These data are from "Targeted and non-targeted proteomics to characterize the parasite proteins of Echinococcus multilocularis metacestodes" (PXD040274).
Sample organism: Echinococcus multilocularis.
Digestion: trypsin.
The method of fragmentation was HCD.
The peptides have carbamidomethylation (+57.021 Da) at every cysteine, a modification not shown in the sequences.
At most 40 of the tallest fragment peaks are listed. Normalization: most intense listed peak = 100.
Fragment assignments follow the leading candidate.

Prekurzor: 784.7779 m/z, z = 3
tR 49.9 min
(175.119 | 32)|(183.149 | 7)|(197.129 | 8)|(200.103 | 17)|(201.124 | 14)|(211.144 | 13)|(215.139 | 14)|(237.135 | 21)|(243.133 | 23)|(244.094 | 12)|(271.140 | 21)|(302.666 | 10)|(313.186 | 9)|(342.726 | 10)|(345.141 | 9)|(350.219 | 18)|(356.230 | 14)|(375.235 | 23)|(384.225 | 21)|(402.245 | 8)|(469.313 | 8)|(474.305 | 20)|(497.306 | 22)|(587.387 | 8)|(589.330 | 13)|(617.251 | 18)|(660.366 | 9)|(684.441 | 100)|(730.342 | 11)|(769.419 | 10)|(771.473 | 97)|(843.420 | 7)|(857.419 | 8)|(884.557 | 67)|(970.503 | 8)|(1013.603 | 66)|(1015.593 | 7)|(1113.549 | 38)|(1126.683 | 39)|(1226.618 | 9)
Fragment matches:
  175.119 y1+
  375.235 y3+
  474.305 y4+
  587.387 y5+
  684.441 y6+
  342.726 y6++
  771.473 y7+
  884.557 y8+
  1013.603 y9+
  1126.683 y10+
  200.103 b3+
  271.140 b4+
  384.225 b5+
  497.306 b6+
  769.419 b9+
  1113.549 b12+
  356.230 a5+
  469.313 a6+
  183.149 internal PL-CO
  201.124 internal LS
  211.144 internal PL
  215.139 internal IE-CO
  243.133 internal IE
  244.094 internal QD
  313.186 internal AGAL
  345.141 internal TQD
Interpretation: AAGALLSNATQDIIEISPLVSLR (confident, 99%)
Molecular formula: C103H178N28O34 | Explained intensity: 82% | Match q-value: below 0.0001 | Protein's organism: Echinococcus multilocularis